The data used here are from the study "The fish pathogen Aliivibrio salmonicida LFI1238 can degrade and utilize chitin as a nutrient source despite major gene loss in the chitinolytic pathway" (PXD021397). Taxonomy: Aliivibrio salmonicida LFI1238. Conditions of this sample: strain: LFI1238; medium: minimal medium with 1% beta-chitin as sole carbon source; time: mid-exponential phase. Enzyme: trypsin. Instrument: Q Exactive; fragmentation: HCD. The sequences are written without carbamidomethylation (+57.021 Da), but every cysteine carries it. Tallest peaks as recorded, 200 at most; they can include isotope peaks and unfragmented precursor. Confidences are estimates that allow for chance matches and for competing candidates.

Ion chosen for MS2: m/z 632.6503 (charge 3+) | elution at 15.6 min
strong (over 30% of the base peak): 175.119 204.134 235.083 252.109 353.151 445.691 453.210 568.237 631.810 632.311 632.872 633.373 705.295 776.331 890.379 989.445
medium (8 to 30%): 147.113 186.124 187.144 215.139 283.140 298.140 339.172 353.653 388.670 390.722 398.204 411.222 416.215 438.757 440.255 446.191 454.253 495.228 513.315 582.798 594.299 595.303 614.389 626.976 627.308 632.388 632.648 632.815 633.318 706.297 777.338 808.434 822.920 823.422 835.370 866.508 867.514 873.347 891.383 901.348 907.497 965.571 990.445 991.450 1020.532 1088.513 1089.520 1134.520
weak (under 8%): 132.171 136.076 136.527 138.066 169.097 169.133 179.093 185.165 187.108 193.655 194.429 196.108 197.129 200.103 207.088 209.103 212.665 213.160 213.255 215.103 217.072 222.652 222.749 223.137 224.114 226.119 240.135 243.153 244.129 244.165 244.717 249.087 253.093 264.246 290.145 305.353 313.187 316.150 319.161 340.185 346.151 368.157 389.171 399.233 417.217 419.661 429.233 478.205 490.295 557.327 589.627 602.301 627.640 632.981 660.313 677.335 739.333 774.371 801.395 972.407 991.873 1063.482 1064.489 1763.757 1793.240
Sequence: NHKDVTIVVNAHDYDR
Estimated probability: 0.99
Elemental formula: C81H126N26O27 | Calculated monoisotopic mass: 1894.9286 Da | Mass error: +0.3 ppm | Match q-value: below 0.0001 | Protein match: Bifunctional purine biosynthesis protein PurH (purH, B6ENA8) | Neutral mass: 1894.929 Da
Fragment annotation:
* 136.08 = imm(Y)
* 175.12 = y1
* 185.17 = internal-IV-CO
* 187.11 = internal-DV-CO
* 187.14 = internal-TI-CO
* 197.13 = internal-TI-H2O
* 209.10 = internal-AH
* 213.16 = internal-IV
* 215.10 = internal-DV
* 215.14 = internal-TI
* 224.11 = a2
* 235.08 = b2-NH3
* 244.13 = internal-KD
* 252.11 = b2
* 253.09 = internal-HD
* 290.15 = y2
* 298.14 = internal-DVT-H2O
* 313.19 = internal-VVN
* 316.15 = internal-DVT
* 339.17 = b6-H2O 2+
* 353.15 = y5 2+
* 353.65 = y5 2+ isotope
* 388.67 = y6 2+
* 389.17 = y6 2+ isotope
* 429.23 = internal-DVTI
* 445.69 = y7 2+
* 446.19 = y7 2+ isotope
* 453.21 = y3
* 454.25 = b8 2+
* 478.21 = b4-NH3
* 495.23 = b4
* 568.24 = y4
* 594.30 = b5
* 626.98 = precursor-NH3 3+
* 627.31 = precursor-NH3 3+ isotope
* 627.64 = precursor-NH3 3+ 2nd isotope
* 632.65 = precursor 3+
* 632.98 = precursor 3+ isotope
* 677.34 = b6-H2O
* 705.30 = y5
* 706.30 = y5 isotope
* 776.33 = y6
* 777.34 = y6 isotope
* 808.43 = b7
* 822.92 = y14 2+
* 823.42 = y14 2+ isotope
* 873.35 = y7-NH3
* 890.38 = y7
* 891.38 = y7 isotope
* 907.50 = b8
* 989.45 = y8
* 990.45 = y8 isotope
* 991.45 = y8 2nd isotope
* 1088.51 = y9
* 1089.52 = y9 isotope